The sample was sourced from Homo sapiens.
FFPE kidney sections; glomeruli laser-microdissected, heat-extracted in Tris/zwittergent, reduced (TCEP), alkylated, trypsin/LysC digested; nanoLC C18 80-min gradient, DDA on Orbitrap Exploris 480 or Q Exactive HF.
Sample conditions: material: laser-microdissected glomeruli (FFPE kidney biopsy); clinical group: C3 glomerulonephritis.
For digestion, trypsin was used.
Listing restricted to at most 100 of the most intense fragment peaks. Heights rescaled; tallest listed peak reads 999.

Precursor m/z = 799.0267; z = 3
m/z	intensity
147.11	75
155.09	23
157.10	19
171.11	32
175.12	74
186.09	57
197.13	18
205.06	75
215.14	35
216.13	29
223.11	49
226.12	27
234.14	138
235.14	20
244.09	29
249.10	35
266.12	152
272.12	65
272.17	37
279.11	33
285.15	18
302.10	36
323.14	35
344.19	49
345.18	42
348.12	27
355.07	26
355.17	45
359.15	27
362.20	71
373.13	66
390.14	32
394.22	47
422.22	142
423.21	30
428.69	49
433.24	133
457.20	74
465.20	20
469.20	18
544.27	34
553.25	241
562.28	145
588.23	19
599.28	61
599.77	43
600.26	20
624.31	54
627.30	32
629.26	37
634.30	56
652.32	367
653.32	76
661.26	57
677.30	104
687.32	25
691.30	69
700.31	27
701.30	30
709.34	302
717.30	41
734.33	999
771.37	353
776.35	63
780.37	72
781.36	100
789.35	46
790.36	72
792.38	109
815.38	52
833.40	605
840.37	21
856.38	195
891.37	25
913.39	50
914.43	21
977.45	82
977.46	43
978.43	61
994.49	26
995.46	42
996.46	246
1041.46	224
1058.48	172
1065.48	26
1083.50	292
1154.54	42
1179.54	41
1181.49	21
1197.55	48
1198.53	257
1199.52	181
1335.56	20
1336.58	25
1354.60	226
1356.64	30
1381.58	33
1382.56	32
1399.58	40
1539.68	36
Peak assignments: 147.11 = y1; 234.14 = y2; 362.20 = y3; 433.24 = y4; 562.28 = y5; 677.30 = y6; 734.33 = y7; 833.40 = y8; 996.46 = y9; 1083.50 = y10; 1198.53 = y11; 599.77 = y11^2+; 1354.60 = y12; 1539.68 = y14; 1065.48 = y20^2+; 266.12 = b2; 323.14 = b3; 422.22 = b4; 553.25 = b5; 652.32 = b6; 709.34 = b7; 355.17 = b7^2+; 856.38 = b8; 428.69 = b8^2+; 913.39 = b9; 457.20 = b9^2+; 1041.46 = b10; 1197.55 = b11; 599.28 = b11^2+; 1399.58 = b13; 700.31 = b13^2+; 216.13 = y2-H2O; 344.19 = y3-H2O; 345.18 = y3-NH3; 544.27 = y5-H2O; 717.30 = y7-NH3; 359.15 = y7-NH3^2+; 815.38 = y8-H2O; 978.43 = y9-H2O; 1181.49 = y11-NH3; 1336.58 = y12-H2O; 249.10 = b2-NH3; 634.30 = b6-H2O; 792.38 = b8-CH4SO; 977.46 = b10-CH4SO; 1179.54 = b11-H2O; 1381.58 = b13-H2O; 1382.56 = b13-NH3; 691.30 = b13-H2O^2+; 394.22 = a4; 157.10 = int(GV); 186.09 = int(QG); 205.06 = int(GM[+15.9949]); 272.12 = int(K[+27.9949]D); 285.15 = int(QK[+27.9949]); 302.10 = int(GDE); 373.13 = int(GDEA); 465.20 = int(DSYV)
Likeliest peptide: HQGVMVGM[+15.9949]GQK[+27.9949]DSYVGDEAQSK, probability 90%
Elemental formula: C98H155N29O37S2
Monoisotopic mass: 2394.0580 Da
Precursor error: +0.1 ppm
Cleavages seen: 20 of 21
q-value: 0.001
Order not fixed by the main ion series: H1-Q2